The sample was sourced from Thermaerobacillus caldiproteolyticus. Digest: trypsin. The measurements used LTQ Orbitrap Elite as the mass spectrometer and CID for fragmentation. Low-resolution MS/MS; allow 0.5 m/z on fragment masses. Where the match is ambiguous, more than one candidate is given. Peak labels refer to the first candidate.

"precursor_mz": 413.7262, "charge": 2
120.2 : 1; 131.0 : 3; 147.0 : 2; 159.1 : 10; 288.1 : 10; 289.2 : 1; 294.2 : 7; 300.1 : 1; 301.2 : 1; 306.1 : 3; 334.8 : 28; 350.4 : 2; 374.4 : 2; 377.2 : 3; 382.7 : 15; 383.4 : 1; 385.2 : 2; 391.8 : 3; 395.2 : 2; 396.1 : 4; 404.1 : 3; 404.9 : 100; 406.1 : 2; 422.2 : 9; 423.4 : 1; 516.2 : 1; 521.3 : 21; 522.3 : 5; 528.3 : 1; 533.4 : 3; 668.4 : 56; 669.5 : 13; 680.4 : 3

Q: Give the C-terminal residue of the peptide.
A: K, lysine.

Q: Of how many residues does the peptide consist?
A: The peptide is 7 residues long.

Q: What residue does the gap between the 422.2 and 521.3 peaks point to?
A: The separation is 99.1, consistent with valine (V) at residue mass 99.1.

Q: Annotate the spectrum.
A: 294.2 y2, 422.2 y3, 521.3 y4, 668.4 y5, 334.8 y5^2, 385.2 y6^2, 159.1 b2, 306.1 b3, 533.4 b5, 680.4 b6, 404.1 y3-H2O, 288.1 b3-H2O, 131.0 a2, 377.2 a4, 404.9 p-H2O^2, 423.4 y3 M+1, 522.3 y4 M+1, 669.5 y5 M+1

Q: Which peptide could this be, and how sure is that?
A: GTFVQFK (confidence 0.99)